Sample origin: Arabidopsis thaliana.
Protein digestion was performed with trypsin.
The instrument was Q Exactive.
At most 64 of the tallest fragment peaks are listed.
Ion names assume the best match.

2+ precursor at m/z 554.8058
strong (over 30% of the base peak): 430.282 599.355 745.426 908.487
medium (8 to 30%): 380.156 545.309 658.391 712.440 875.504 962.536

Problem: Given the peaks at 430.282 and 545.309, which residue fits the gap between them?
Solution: Here the gap is 115.027, a match for aspartate (D) with its residue mass of 115.027.

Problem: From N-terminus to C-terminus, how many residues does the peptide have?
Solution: It has 10 residues.

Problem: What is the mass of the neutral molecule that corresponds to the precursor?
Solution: Multiplying (m/z − 1.00728) by 2 gives a neutral mass of 1107.597 Da.

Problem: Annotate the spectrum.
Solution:
430.282: y(4)
545.309: y(5) +D
658.391: y(6) +I
745.426: y(7) +S
908.487: y(8) +Y

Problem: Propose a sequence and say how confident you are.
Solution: SIYSIDGVVR
Est. probability: 0.99
Other possibilities: n/a

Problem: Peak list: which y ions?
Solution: y4, y5, y6, y7 and y8.